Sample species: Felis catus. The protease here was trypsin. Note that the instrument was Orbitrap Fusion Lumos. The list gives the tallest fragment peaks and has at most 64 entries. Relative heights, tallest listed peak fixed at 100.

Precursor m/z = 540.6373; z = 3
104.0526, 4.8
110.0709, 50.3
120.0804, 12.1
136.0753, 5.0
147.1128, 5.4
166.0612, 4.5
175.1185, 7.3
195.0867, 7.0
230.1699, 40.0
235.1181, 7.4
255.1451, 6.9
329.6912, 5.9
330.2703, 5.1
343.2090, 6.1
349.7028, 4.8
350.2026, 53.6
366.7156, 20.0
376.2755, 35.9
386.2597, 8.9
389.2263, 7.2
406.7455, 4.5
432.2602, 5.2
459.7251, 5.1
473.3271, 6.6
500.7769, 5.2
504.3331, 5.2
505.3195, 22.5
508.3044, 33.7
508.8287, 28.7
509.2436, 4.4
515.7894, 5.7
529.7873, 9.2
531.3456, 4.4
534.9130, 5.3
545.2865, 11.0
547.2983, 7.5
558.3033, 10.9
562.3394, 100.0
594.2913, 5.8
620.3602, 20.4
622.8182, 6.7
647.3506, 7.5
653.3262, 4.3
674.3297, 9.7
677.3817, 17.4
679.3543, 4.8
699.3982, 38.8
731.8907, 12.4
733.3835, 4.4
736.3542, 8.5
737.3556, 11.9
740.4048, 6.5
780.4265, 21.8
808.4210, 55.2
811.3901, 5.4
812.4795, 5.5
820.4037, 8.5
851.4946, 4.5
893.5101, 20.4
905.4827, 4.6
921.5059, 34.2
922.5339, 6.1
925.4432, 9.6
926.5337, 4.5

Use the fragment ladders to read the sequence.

Precursor: m/z 540.6373; charge: 3+; neutral mass: 1618.890 Da.

y-ion ladder, read starting at the C-terminus, from H2O plus a proton (19.018):
y1 376.2755: +357.2577 = K(+229.16)
y2 505.3195: +129.0440 = E
y3 562.3394: +57.0199 = G
y4 699.3982: +137.0588 = H
y5 812.4795: +113.0813 = L/I
What remains between the final y ion and the whole peptide (MH+)? 807.42 = a gap that this step does not resolve

b series (read from the N-terminus; start 1.007, a proton):
b? 620.3602: +619.3529 = a gap that this step does not resolve
b? 677.3817: +57.0215 = G
b? 808.4210: +131.0393 = M
b? 921.5059: +113.0849 = L/I

What the steps support is [619.3529 Da]GMLHGEK[+229.1629]; they leave the rest open. Each L may be isoleucine.

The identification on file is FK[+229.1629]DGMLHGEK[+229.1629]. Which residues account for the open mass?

FK[+229.1629]D weighs 619.353, for the gap of 619.3529.
The whole peptide comes to 1618.891 Da, against 1618.890 measured.

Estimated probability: 99%
Matched peaks: 104.0526 imm(M), 110.0709 imm(H), 120.0804 imm(F), 195.0867 int. HG, 230.1699 intact tag, 350.2026 y4++, 376.2755 y1, 406.7455 y5++, 500.7769 y7++, 505.3195 y2, 529.7873 b7++, 562.3394 y3, 620.3602 b3, 622.8182 b9++, 677.3817 b4, 699.3982 y4, 780.4265 a5, 808.4210 b5, 812.4795 y5, 893.5101 a6, 921.5059 b6